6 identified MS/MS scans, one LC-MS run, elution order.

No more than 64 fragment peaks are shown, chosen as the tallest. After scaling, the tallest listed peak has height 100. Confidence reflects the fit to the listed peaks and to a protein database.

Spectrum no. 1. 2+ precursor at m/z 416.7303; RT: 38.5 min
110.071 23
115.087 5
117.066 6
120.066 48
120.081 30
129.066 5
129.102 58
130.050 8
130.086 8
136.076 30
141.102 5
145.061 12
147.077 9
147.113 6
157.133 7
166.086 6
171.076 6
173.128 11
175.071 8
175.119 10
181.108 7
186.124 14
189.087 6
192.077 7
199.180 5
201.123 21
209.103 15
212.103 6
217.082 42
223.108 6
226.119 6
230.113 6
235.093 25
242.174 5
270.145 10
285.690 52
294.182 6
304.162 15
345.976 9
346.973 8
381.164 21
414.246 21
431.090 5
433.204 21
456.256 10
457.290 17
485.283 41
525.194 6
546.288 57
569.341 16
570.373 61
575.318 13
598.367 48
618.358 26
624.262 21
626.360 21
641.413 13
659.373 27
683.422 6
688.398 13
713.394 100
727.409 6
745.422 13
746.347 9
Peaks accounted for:
117.066  a2
120.066  y1
145.061  b2
217.082  y2-H2O
235.093  y2
414.246  b4
456.256  internal-RAID
457.290  a5
485.283  b5
570.373  a6
575.318  y5
598.367  b6
688.398  y6
713.394  b7
727.409  y7-H2O
745.422  y7
Proposed peptide: SGLRAIDT
Probability: 99%

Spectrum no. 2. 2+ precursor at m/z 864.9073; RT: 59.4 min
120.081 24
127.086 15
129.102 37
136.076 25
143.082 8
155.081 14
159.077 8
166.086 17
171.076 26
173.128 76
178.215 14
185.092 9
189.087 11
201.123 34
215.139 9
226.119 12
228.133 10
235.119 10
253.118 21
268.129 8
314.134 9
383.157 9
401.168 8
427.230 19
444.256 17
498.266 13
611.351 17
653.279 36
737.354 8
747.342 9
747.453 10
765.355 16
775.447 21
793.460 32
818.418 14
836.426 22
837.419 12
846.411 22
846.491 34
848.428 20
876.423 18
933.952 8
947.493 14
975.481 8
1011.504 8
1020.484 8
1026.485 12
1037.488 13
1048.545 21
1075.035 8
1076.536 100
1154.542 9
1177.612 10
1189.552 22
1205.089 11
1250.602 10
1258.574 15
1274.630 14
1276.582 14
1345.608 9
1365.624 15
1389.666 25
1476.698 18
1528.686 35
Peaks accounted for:
120.081  imm(F)
136.076  imm(Y)
166.086  y1
173.128  a2
201.123  b2
253.118  y2
314.134  internal-PTD
401.168  internal-PTDS
653.279  y6
848.428  b7
947.493  b8
1037.488  y9
1048.545  a9
1076.536  b9
1250.602  y11
1274.630  b11
1365.624  y12
1389.666  b12
1476.698  b13
1528.686  y13
Proposed peptide: TVYDNVRVEPTDSSF
Probability: 99%

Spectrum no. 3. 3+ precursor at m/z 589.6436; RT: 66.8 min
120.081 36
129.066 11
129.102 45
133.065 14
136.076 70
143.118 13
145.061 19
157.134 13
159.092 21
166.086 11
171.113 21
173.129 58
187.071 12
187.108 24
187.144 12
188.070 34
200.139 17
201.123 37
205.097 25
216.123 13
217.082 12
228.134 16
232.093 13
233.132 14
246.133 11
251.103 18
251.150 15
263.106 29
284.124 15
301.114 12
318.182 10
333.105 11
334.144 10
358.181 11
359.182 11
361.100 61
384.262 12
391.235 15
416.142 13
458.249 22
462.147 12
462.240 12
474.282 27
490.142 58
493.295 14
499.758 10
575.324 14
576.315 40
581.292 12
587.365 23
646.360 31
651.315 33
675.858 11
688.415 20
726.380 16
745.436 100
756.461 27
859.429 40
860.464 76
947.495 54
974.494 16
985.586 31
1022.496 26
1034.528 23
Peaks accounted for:
136.076  imm(Y)
263.106  y2
284.124  internal-PAD
334.144  y3
384.262  internal-AIKA
462.240  y4
575.324  y5
576.315  b5
646.360  y6
745.436  y7
859.429  b8
1022.496  b9
Proposed peptide: DHPIIPADYVAIKAPM[Oxidation]
Probability: 99%

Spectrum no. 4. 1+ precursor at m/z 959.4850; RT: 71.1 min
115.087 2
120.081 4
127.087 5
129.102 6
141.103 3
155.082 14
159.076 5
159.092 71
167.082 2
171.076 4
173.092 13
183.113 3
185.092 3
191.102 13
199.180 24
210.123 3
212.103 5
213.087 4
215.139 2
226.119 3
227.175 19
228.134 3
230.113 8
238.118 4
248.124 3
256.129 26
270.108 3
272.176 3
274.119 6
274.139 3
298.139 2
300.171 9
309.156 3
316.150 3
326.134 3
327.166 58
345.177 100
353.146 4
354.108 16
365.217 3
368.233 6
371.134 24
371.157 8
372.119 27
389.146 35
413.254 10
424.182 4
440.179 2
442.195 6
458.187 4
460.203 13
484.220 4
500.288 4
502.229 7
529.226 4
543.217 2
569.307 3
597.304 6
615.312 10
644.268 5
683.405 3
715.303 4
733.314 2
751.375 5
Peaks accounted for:
127.087  internal-PG-CO
155.082  internal-PG
159.076  internal-GT
159.092  imm(W)
173.092  y2-H2O
185.092  internal-DP-CO
191.102  y2
199.180  a2
213.087  internal-DP
227.175  b2
230.113  y3-H2O
238.118  internal-PGT-H2O
248.124  y3
256.129  internal-PGT
270.108  internal-DPG
272.176  internal-LW-CO
274.119  internal-WS
300.171  internal-LW
327.166  y4-H2O
345.177  y4
371.134  internal-WSD-H2O
371.157  internal-DPGT
389.146  internal-WSD
413.254  b3
442.195  y5-H2O
460.203  y5
500.288  b4
502.229  internal-LWSD
529.226  y6-H2O
597.304  b5-H2O
615.312  b5
715.303  y7-H2O
733.314  y7
751.375  b7-H2O
Proposed peptide: LLWSDPGTA
Probability: 99%

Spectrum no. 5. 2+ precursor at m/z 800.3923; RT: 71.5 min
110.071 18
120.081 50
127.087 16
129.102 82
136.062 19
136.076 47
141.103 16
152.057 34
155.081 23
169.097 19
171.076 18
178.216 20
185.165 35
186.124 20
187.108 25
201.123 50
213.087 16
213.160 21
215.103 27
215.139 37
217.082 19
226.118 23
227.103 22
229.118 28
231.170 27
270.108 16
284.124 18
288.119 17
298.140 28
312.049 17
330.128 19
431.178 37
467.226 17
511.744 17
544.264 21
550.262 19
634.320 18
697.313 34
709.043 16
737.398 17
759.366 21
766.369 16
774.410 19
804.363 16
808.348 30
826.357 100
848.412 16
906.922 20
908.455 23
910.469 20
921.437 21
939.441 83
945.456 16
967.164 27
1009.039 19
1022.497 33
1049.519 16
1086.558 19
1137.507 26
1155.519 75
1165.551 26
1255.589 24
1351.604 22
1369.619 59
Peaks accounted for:
110.071  imm(H)
213.160  y2-H2O
231.170  y2
330.128  internal-DVD
431.178  internal-TDVD
467.226  b4
511.744  b9-H2O^2
550.262  b5-H2O
697.313  b6
808.348  b7-H2O
826.357  b7
921.437  b8-H2O
939.441  b8
1137.507  b10-H2O
1155.519  b10
1351.604  b12-H2O
1369.619  b12
Proposed peptide: EHTVTEEITDVDLV
Probability: 90%

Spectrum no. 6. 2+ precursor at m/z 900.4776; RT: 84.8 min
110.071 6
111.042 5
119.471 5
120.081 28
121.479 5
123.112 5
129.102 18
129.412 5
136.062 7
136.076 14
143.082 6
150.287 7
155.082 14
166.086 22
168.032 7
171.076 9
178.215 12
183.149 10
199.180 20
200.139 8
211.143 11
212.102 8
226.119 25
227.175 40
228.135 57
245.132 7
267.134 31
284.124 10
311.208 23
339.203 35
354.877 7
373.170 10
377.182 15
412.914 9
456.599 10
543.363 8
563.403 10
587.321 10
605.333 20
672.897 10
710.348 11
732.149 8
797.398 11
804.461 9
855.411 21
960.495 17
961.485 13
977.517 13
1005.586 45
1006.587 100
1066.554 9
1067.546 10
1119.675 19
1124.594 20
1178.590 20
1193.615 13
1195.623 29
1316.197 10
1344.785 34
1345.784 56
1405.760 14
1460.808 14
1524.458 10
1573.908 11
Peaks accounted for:
110.071  imm(H)
120.081  imm(F)
166.086  y1
200.139  a2
228.135  b2
267.134  y2
339.203  internal-PLQ
377.182  y3-H2O
587.321  y5-H2O
605.333  y5
710.348  b7-NH3
960.495  y8
977.517  b9
1124.594  b10
1178.590  b11-NH3
1195.623  b11
1405.760  b13
Proposed peptide: LNITNNGIHFAPLQTF
Probability: 99%

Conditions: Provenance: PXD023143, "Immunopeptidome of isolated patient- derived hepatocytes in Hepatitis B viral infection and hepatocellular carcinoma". The sample material stems from Homo sapiens. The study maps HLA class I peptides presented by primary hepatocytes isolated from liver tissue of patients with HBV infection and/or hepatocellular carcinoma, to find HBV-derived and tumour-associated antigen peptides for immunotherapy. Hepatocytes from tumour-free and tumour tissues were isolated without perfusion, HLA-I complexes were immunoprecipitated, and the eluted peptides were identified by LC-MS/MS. The sample: extract: HLA-I bound peptides (immunoprecipitation). There was no protease digestion in this experiment. Fragmentation by HCD; spectra measured on Orbitrap Fusion Lumos.